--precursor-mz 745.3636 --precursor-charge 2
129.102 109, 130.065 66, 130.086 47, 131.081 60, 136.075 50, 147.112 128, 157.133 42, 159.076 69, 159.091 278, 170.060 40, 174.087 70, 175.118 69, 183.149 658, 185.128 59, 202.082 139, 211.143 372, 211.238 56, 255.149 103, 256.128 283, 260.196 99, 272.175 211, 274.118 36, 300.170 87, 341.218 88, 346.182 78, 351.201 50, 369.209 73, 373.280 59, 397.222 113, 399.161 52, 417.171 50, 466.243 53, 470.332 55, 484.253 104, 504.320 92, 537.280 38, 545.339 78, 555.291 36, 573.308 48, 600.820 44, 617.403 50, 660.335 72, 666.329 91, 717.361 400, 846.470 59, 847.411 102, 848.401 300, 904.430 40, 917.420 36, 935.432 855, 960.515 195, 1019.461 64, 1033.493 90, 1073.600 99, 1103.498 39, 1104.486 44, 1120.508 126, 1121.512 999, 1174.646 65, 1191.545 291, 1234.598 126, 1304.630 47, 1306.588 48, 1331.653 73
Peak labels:
1121.512: y10
935.432: y9
183.149: internal PI-CO
717.361: y7
211.143: internal PI
848.401: y8
256.128: b3
159.091: immonium W
272.175: internal IW-CO
202.082: internal SN
1234.598: y11
397.222: internal PIW
484.253: internal PIWS
666.329: y12++
341.218: a4
300.170: internal IW
346.182: y3
1331.653: y12
369.209: b4
660.335: y6
174.087: internal SN-CO
159.076: b2
175.118: y1
131.081: a2
351.201: b4-H2O
573.308: y5
1104.486: y10-NH3
1103.498: y10-H2O
537.280: b5-H2O
274.118: internal WS
917.420: b9
555.291: b5
What it could be:
- SAPIWSMGSNLGNR, 0.99
Calculated monoisotopic mass: 1488.7143 Da
Precursor error: -1.1 ppm
Intensity explained: 70%
Backbone bonds with an ion: 10 of 13
Protein: MAM and LDL-receptor class A domain-containing protein 2-like (LOC116297172, A0A6P8I808)
Observed mass: 1488.713 Da

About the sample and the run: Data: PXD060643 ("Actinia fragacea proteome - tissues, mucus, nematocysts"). The biological source of the sample is Actinia fragacea. Digested with trypsin. Recorded on Q Exactive HF.